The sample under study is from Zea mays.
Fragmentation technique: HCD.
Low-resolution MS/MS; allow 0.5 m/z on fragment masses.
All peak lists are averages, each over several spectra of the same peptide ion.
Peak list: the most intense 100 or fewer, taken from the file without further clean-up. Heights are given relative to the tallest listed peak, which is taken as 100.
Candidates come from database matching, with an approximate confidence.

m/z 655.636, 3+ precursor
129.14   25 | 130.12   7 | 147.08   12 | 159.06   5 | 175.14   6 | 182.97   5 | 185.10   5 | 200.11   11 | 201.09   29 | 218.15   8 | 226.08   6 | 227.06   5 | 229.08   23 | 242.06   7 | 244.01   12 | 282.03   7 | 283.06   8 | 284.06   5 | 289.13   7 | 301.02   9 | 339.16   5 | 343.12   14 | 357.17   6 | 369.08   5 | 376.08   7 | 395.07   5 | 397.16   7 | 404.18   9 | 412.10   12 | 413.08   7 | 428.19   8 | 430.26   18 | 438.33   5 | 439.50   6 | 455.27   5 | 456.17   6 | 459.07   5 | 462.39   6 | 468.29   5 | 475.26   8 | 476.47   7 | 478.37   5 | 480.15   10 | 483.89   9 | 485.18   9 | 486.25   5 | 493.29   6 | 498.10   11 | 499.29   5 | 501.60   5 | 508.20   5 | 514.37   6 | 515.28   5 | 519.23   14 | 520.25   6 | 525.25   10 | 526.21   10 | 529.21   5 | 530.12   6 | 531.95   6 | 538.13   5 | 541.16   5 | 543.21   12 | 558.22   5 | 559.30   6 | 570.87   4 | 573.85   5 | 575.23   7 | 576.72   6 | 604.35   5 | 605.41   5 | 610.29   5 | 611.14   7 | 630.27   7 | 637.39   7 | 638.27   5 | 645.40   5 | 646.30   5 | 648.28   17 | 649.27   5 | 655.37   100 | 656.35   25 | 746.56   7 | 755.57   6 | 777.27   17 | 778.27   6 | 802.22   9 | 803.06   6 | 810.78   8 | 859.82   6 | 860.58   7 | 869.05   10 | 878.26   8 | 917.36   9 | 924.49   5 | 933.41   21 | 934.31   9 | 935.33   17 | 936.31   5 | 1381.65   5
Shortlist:
1. VENIKETSEGTEEDDAAK: 99%
Mods: none
Matched intensity: 34%
Bonds covered: 16 of 17
Residues whose order the peaks leave open: S8-E9
Assignments:
mz,ion
147.08,y1
218.15,y2
289.13,y3
404.18,y4
519.23,y5
648.28,y6
777.27,y7
878.26,y8
935.33,y9
468.29,y9^2+
576.72,y11^2+
1381.65,y13
755.57,y14^2+
869.05,y16^2+
933.41,y17^2+
229.08,b2
343.12,b3
456.17,b4
357.17,b6^2+
129.14,y1-H2O
200.11,y2-H2O
630.27,y6-H2O
201.09,a2
428.19,a4
520.25,y5 M+1
649.27,y6 M+1
778.27,y7 M+1
936.31,y9 M+1